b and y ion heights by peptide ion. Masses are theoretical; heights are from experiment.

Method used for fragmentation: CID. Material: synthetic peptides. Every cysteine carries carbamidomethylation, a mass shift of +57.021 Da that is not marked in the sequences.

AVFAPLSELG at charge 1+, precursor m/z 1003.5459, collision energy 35
(318.166,1) <y3>
(318.181,1) <b3>
(389.218,2) <b4>
(405.198,1) <y4>
(486.271,2) <b5>
(518.282,1) <y5>
(599.355,14) <b6>
(615.335,95) <y6>
(686.372,37) <y7>
(686.387,37) <b7>
(815.430,45) <b8>
(833.440,22) <y8>
(928.514,100) <b9>
(932.509,1) <y9>

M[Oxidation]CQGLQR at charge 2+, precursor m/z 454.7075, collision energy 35
(175.119,12) <y1>
(237.145,2) <y4^2>
(301.174,4) <y5^2>
(303.178,11) <y2>
(308.073,16) <b2>
(381.190,3) <y6^2>
(416.262,15) <y3>
(436.132,100) <b3>
(473.283,63) <y4>
(493.153,1) <b4>
(601.342,27) <y5>
(606.237,2) <b5>
(734.296,7) <b6>
(761.372,4) <y6>

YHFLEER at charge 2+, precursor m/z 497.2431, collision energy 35
(175.119,3) <y1>
(301.130,65) <b2>
(304.162,18) <y2>
(347.182,1) <y5^2>
(415.711,29) <y6^2>
(433.204,5) <y3>
(448.198,15) <b3>
(546.288,18) <y4>
(561.282,2) <b4>
(690.325,13) <b5>
(693.357,100) <y5>
(819.367,3) <b6>
(830.416,1) <y6>

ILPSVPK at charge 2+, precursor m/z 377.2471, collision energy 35
(147.113,1) <y1>
(215.637,1) <y4^2>
(227.175,54) <b2>
(244.166,1) <y2>
(264.163,25) <y5^2>
(320.705,1) <y6^2>
(324.228,1) <b3>
(343.234,1) <y3>
(411.260,1) <b4>
(430.266,1) <y4>
(510.329,1) <b5>
(527.319,100) <y5>
(607.381,1) <b6>
(640.403,1) <y6>

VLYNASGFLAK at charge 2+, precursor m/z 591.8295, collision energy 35
(213.160,19) <b2>
(218.150,4) <y2>
(331.234,10) <y3>
(347.200,1) <y7^2>
(376.223,7) <b3>
(404.222,1) <y8^2>
(478.302,4) <y4>
(485.753,24) <y9^2>
(490.266,6) <b4>
(535.324,12) <y5>
(542.295,19) <y10^2>
(561.303,13) <b5>
(622.356,33) <y6>
(648.335,3) <b6>
(693.393,17) <y7>
(705.357,1) <b7>
(807.436,30) <y8>
(852.425,3) <b8>
(965.509,6) <b9>
(970.499,100) <y9>
(1036.546,7) <b10>
(1083.583,3) <y10>

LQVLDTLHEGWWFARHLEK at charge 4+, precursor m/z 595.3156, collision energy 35
(176.104,1) <y4^3>
(195.123,1) <y3^2>
(228.138,1) <y5^3>
(242.150,100) <b2>
(276.155,1) <y2>
(341.218,23) <b3>
(362.866,1) <y8^3>
(377.222,1) <y6^2>
(389.239,1) <y3>
(443.900,1) <y10^3>
(450.756,1) <y7^2>
(454.302,3) <b4>
(460.764,3) <b8^2>
(525.285,3) <b9^2>
(526.298,3) <y4>
(532.600,30) <y12^3>
(543.796,4) <y8^2>
(553.796,3) <b10^2>
(569.329,11) <b5>
(570.295,9) <y13^3>
(603.978,48) <y14^3>
(618.321,2) <b15^3>
(636.835,6) <y9^2>
(646.835,1) <b11^2>
(665.346,10) <y10^2>
(670.377,6) <b6>
(682.399,3) <y5>
(701.702,7) <b17^3>
(729.867,13) <y11^2>
(739.875,2) <b12^2>
(744.716,28) <b18^3>
(753.437,3) <y6>
(783.461,8) <b7>
(798.397,48) <y12^2>
(848.928,1) <b14^2>
(854.939,9) <y13^2>
(900.505,1) <y7>
(905.463,13) <y14^2>
(920.520,1) <b8>
(926.978,1) <b15^2>
(962.976,54) <y15^2>
(1019.518,8) <y16^2>
(1049.563,1) <b9>
(1052.050,3) <b17^2>
(1069.052,1) <y17^2>
(1086.584,1) <y8>
(1116.571,1) <b18^2>
(1329.685,1) <y10>
(1478.743,1) <b12>